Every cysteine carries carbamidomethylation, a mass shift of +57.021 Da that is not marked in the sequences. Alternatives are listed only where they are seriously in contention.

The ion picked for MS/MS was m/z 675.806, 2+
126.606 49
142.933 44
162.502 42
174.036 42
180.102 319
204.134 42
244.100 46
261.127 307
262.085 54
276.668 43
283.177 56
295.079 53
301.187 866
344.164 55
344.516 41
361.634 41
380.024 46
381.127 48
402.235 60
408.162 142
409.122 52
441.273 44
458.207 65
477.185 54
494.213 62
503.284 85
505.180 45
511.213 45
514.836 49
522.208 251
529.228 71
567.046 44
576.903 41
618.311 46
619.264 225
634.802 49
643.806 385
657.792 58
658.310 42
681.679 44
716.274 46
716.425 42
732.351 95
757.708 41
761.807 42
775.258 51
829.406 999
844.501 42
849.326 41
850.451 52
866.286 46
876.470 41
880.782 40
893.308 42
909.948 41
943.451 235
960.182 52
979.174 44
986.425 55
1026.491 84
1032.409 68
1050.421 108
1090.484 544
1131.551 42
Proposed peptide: LM[+15.9949]M[+15.9949]NPGGDTTPGK - 0.99
Explained intensity: 74%
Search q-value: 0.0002
Species: Dehalococcoides mccartyi
Precursor neutral mass: 1349.597 Da
Order taken from the database: L1-M2, G12-K13
Peak annotations:
- y2, 204.134
- b2, 261.127
- int M[+15.9949]N, 262.085
- y3-H2O, 283.177
- int M[+15.9949]M[+15.9949], 295.079
- y3, 301.187
- b3-CH4SO, 344.164
- y4, 402.235
- b3, 408.162
- int M[+15.9949]M[+15.9949]N, 409.122
- b4-CH4SO, 458.207
- a4, 494.213
- y5, 503.284
- b4-NH3, 505.180
- b4, 522.208
- int PGGDTT, 529.228
- y6, 618.311
- b5, 619.264
- p-CH4SO++, 643.806
- y7-NH3, 658.310
- b7-NH3, 716.274
- y8, 732.351
- y9, 829.406
- y10, 943.451
- b10-CH4SO, 986.425
- y11-CH4SO, 1026.491
- b10-H2O, 1032.409
- b10, 1050.421
- y11, 1090.484

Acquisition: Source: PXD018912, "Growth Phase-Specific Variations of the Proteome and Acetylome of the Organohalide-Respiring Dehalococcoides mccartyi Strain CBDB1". Sample species: Dehalococcoides mccartyi CBDB1. Proteolysis was carried out with trypsin.